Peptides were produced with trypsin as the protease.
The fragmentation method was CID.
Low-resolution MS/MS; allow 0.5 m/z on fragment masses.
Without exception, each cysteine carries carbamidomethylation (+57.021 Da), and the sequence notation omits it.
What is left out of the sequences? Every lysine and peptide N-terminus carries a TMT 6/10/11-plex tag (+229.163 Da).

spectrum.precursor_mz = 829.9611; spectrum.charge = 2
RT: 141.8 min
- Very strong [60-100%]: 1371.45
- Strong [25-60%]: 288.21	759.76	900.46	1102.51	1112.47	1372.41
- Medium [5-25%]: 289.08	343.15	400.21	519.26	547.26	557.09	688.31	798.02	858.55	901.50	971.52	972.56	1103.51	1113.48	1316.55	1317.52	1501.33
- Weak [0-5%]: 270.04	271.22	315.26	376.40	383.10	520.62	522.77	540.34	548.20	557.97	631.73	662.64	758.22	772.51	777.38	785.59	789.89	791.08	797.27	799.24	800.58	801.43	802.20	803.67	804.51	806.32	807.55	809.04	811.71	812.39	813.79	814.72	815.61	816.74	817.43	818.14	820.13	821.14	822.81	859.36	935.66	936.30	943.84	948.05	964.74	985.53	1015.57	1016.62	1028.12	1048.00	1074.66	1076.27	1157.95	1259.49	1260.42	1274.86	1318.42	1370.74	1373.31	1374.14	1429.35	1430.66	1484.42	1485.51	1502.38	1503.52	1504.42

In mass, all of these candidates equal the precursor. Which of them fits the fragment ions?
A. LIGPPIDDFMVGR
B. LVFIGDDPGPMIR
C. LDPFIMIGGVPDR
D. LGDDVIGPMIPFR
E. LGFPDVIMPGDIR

E. Matched b and y fragment ions: 5 for A, 8 for B, 4 for C, 6 for D and 18 for E.

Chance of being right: 99%
Assignments: 270.04: y2-H2O, 288.21: y2, 315.26: a1, 343.15: b1, 400.21: b2, 519.26: a3, 540.34: y5-NH3, 547.26: b3, 548.20: b3 M+1, 557.09: y5, 557.97: y5 M+1, 688.31: y6, 801.43: y7, 858.55: b6, 859.36: b6 M+1, 900.46: y8, 901.50: y8 M+1, 971.52: b7, 972.56: b7 M+1, 1102.51: b8, 1103.51: b8 M+1, 1112.47: y10, 1113.48: y10 M+1, 1259.49: y11, 1316.55: y12, 1317.52: y12 M+1, 1371.45: b11, 1372.41: b11 M+1